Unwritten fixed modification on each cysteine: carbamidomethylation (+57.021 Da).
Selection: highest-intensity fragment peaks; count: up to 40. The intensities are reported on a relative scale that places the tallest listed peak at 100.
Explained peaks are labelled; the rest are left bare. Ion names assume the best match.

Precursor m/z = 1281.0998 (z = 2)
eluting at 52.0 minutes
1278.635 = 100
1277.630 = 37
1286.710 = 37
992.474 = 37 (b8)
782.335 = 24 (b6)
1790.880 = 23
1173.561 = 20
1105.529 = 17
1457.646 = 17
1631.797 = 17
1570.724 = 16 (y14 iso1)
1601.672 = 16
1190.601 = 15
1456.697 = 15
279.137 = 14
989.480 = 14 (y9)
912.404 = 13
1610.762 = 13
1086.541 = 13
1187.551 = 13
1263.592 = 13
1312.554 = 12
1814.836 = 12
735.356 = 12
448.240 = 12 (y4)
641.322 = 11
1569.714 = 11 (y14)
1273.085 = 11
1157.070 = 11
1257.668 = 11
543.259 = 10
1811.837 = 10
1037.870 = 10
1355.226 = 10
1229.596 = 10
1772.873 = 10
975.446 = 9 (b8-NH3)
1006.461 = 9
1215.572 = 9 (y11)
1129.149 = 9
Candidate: FVEENYPLPEQPEPLSEDDSVK
Probability correct: 0.60

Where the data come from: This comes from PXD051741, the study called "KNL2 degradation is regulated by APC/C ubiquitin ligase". Species of origin: Arabidopsis thaliana. The sample: extract: IgG bead affinity purification, in-gel tryptic digest. The protein sample was treated with trypsin for digestion. The data come from maXis.